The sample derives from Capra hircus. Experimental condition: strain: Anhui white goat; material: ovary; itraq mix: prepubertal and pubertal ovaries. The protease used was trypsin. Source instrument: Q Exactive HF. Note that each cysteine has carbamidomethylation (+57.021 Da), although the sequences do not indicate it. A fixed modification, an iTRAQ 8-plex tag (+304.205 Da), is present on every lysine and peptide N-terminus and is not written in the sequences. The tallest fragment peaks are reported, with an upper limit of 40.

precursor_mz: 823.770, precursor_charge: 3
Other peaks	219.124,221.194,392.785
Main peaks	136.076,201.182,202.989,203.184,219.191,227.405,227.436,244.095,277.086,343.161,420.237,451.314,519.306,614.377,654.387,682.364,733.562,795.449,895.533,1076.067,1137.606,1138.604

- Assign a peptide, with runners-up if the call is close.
  * DVYIVQDLM[Oxidation]ETDLYK (confidence 0.99)

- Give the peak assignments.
  451.314 y1, 614.377 y2, 420.237 b1, 519.306 b2, 682.364 b3, 795.449 b4, 1137.606 b7, 343.161 VQD internal, 136.076 imm(Y), 1138.604 b7 isotope

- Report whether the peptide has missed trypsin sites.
  The peptide contains none.

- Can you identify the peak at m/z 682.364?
  You are looking at b3 at m/z 682.364, which corresponds to the first 3 residues (DVY), charge 1+.